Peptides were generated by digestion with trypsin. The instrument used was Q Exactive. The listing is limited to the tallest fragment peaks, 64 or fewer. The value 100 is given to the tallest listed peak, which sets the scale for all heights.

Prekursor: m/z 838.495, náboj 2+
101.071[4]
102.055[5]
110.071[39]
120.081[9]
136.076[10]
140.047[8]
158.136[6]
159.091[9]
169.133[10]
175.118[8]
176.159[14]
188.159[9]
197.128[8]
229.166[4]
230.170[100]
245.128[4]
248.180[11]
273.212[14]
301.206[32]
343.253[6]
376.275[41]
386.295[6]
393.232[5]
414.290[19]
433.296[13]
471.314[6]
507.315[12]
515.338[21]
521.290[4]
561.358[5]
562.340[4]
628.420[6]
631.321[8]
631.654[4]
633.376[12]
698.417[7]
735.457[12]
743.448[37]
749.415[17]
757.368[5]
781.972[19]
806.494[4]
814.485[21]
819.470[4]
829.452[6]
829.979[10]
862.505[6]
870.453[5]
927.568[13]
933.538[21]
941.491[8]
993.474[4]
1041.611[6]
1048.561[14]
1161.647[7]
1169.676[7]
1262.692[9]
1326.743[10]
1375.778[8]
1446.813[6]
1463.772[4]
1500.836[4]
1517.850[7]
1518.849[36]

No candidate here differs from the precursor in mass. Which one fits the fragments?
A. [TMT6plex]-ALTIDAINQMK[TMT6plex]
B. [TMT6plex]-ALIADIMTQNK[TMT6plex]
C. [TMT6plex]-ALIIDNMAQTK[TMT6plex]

Which one? A, [TMT6plex]-ALTIDAINQMK[TMT6plex].

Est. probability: 0.99
Interpreted peaks: immonium Q (101.07), whole tag (230.17), a1 (273.21), b1 (301.21), y1 (376.28), a2 (386.30), b2 (414.29), y2 (507.32), b3 (515.34), b4 (628.42), b5 (743.45), y4 (749.42), b6 (814.49), precursor-NH3++ (829.98), y5 (862.51), b7 (927.57), y6 (933.54), b8 (1041.61), y7 (1048.56), y8 (1161.65), b9 (1169.68), y9 (1262.69), y10 (1375.78)